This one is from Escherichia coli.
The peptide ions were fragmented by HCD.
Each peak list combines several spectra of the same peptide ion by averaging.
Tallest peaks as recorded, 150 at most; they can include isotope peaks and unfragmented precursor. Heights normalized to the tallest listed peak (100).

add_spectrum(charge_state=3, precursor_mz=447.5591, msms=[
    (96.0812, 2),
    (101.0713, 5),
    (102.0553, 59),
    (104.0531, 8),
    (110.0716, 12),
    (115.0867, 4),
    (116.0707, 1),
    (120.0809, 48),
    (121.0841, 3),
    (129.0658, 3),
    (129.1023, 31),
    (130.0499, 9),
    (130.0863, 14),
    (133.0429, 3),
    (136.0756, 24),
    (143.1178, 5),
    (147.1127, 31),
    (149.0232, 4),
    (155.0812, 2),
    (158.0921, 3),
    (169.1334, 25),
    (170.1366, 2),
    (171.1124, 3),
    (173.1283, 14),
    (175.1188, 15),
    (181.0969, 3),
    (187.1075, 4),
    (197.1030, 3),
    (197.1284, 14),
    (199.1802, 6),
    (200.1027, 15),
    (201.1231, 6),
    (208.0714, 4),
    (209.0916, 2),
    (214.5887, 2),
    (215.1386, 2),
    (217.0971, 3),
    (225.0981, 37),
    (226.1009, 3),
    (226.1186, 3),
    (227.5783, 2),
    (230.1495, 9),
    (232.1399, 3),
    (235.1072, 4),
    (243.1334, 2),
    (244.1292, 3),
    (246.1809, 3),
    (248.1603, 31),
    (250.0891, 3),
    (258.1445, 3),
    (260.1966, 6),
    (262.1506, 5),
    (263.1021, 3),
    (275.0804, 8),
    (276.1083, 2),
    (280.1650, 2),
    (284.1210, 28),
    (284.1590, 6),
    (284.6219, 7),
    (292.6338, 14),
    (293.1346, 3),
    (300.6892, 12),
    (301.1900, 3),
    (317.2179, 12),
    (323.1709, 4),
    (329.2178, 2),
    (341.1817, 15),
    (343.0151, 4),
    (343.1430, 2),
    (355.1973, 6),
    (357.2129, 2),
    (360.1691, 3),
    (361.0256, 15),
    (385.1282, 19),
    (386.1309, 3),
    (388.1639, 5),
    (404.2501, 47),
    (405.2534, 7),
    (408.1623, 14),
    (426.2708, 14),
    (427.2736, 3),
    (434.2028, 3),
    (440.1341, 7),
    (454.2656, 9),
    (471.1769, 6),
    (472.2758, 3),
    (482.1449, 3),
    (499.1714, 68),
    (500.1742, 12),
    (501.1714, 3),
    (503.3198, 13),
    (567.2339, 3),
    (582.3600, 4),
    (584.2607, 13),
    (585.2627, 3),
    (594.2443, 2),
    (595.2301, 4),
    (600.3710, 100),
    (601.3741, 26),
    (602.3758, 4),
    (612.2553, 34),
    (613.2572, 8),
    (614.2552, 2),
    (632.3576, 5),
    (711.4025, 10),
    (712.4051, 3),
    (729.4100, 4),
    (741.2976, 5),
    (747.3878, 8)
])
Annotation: 147.1127 (y1), 260.1966 (y2), 317.2179 (y3), 404.2501 (y4), 503.3198 (y5), 600.3710 (y6), 300.6892 (y6++), 729.4100 (y7), 225.0981 (b2), 385.1282 (b3), 499.1714 (b4), 250.0891 (b4++), 612.2553 (b5), 741.2976 (b6), 129.1023 (y1-H2O), 130.0863 (y1-NH3), 582.3600 (y6-H2O), 711.4025 (y7-H2O), 482.1449 (b4-NH3), 594.2443 (b5-H2O), 595.2301 (b5-NH3), 197.1030 (a2), 471.1769 (a4), 584.2607 (a5), 143.1178 (int GL-CO), 169.1334 (int PV-CO), 171.1124 (int GL), 187.1075 (int VS), 197.1284 (int PV), 215.1386 (int IE-CO), 226.1186 (int VSG-H2O), 243.1334 (int IE), 244.1292 (int VSG), 258.1445 (int SGL), 275.0804 (int C(+57.02)N), 284.1590 (int PVS), 341.1817 (int PVSG), 357.2129 (int VSGL), 388.1639 (int C(+57.02)NI), 454.2656 (int PVSGL), 102.0553 (imm(E)), 110.0716 (imm(H)), 133.0429 (imm(C(cam))), 170.1366 (int PV-CO M+1), 226.1009 (b2 M+1), 301.1900 (y6++ M+1), 386.1309 (b3 M+1), 405.2534 (y4 M+1), 500.1742 (b4 M+1), 501.1714 (b4 M+2), 585.2627 (a5 M+1), 601.3741 (y6 M+1), 602.3758 (y6 M+2), 613.2572 (b5 M+1), 614.2552 (b5 M+2), 712.4051 (y7-H2O M+1)
Interpretation: SHC(+57.02)NIEPVSGLK (prob. 0.99)
Modified residues: carbamidomethylation on C3
Chemical formula: C56H93N17O19S
Calculated monoisotopic mass: 1339.6554 Da
Source protein: Uncharacterized protein YahJ (yahJ, P77554)
Position in protein: 183-194
Species: Escherichia coli